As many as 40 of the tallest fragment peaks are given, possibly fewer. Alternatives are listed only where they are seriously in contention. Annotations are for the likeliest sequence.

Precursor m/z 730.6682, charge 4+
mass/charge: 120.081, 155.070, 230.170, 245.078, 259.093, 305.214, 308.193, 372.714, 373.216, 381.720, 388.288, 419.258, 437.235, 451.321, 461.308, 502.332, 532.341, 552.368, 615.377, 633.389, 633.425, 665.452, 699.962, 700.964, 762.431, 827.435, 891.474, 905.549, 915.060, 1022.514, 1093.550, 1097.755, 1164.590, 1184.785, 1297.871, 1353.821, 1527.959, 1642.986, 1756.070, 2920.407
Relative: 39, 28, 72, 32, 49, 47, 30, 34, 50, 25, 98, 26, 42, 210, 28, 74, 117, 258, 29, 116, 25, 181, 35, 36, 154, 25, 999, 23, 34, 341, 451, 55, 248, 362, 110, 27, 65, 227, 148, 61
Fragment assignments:
y1	451.32
y2	552.37
y3	665.45
y4	1097.76
y5	1184.79
y6	1297.87
y7^2+	699.96
y8	1527.96
y9	1642.99
y10	1756.07
b1	419.26
b2	532.34
b3	633.39
b4	762.43
b5	891.47
b6	1022.51
b7	1093.55
b8	1164.59
y11-NH3^2+	905.55
b3-H2O	615.38
int DE	245.08
int EE	259.09
int ISK(+304.21)	633.43
whole tag	305.21
Potential peptides: {"(+304.21)-NLTEEMAALDETISK(+304.21)LTK(+304.21)": 0.99}
Elemental formula: C109[13C]21H222N24[15N]6O41S
Calculated monoisotopic mass: 2918.6456 Da
Precursor mass error: -0.7 ppm
Explained intensity: 86%
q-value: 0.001
From protein: Myosin heavy chain, cardiac muscle isoform isoform X3 (LOC103050634, A0A9F2QWV4)
Position in protein: 1067-1084
Species: Python bivittatus
Measured neutral mass: 2918.644 Da

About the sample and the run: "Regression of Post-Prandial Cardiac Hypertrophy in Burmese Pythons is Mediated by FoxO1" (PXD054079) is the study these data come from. The sample was prepared from Python bivittatus. Experimental condition: material: heart ventricle tissue; mixed: pooled feeding timepoints (TMT multiplex). Digestion of the proteins employed trypsin. Spectra from Q Exactive HF-X. Fragment m/z values are singly charged equivalents where a charge could be assigned, and as recorded otherwise.